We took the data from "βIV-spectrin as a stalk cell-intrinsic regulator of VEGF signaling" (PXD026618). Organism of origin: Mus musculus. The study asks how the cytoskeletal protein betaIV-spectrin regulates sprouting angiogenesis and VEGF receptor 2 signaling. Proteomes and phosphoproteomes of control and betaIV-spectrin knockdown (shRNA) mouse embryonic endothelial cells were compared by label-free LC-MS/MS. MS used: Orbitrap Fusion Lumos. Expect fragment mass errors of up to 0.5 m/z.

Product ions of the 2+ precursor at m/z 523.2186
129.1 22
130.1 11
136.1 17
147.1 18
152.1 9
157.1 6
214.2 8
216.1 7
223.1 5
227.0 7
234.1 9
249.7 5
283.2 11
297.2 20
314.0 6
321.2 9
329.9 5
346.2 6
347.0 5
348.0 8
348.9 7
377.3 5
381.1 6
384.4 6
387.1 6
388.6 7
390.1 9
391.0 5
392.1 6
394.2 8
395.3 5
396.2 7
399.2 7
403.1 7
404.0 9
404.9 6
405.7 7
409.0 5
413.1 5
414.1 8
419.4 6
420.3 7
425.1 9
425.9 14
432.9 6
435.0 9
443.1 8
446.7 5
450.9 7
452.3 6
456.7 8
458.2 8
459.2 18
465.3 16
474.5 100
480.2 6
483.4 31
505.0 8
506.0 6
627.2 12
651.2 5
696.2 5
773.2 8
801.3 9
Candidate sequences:
1. RGTGGS[Phospho]ESSK (prob. 0.55)
2. RGT[Phospho]GGSESSK (prob. 0.40)
Taxon: Mus musculus
Identified fragments, assuming the first: 129.1 a(1) or y(1)-H2O, 147.1 y(1), 214.2 b(2), 216.1 y(2)-H2O, 234.1 y(2), 297.2 b(3)-H2O, 321.2 y(3), 474.5 precursor-H3PO4^2, 627.2 b(7)-H3PO4, 801.3 b(9)-H3PO4